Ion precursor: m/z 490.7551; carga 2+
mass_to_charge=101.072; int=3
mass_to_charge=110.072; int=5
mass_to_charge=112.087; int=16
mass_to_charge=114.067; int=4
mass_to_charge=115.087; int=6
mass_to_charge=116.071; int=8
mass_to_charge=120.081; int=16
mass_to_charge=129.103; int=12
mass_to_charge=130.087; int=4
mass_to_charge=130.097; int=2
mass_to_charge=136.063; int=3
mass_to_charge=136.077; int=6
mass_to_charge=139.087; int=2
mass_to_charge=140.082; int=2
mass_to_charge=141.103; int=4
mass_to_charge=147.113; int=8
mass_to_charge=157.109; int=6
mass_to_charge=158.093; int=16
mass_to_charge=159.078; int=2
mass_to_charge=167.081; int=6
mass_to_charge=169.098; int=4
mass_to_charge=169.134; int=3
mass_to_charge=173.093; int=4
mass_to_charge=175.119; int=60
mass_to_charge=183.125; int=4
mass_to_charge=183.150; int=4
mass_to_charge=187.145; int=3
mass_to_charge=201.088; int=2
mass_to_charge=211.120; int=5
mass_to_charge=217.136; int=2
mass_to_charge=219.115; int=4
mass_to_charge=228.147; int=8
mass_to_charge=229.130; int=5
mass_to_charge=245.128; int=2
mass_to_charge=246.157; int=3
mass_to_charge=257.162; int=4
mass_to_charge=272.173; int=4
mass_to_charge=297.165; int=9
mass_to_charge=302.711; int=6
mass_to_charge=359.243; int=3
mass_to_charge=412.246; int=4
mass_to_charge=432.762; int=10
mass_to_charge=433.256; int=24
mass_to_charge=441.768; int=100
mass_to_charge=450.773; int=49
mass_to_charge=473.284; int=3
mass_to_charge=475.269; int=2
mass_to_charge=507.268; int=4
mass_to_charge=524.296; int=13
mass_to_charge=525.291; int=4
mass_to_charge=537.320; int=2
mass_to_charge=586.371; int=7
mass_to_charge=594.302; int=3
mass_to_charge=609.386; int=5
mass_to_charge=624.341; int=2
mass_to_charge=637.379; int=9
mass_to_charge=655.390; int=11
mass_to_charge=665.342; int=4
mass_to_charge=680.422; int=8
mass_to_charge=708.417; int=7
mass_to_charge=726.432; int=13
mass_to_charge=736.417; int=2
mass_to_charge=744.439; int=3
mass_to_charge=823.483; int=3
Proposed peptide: RAS[+79.9663]LNLAR
Posterior probability: 99%
Modified residues: phosphorylation on S3
Formula: C37H70N15O14P
Calculated mass: 979.4964 Da
Precursor mass error: -0.8 ppm
Intensity explained: 52%
Bonds covered: 6 of 7
Source protein: 1-phosphatidylinositol-4-phosphate 5-kinase (mss4, Q7S575)
Species: Neurospora crassa
Labelled peaks: 175.12 is y1 | 246.16 is y2 | 359.24 is y3 | 473.28 is y4 | 586.37 is y5 | 228.15 is b2 | 157.11 is y1-H2O | 158.09 is y1-NH3 | 229.13 is y2-NH3 | 655.39 is y6-H3PO4 | 726.43 is y7-H3PO4 | 211.12 is b2-NH3 | 297.17 is b3-H3PO4 | 524.30 is b5-H3PO4 | 637.38 is b6-H3PO4 | 708.42 is b7-H3PO4 | 441.77 is precursor-H3PO4²⁺ | 112.09 is imm R-NH3

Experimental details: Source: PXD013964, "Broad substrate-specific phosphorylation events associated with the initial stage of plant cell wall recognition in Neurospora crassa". Material from Neurospora crassa was analysed. The proteins underwent trypsin digestion. Spectra from Q Exactive.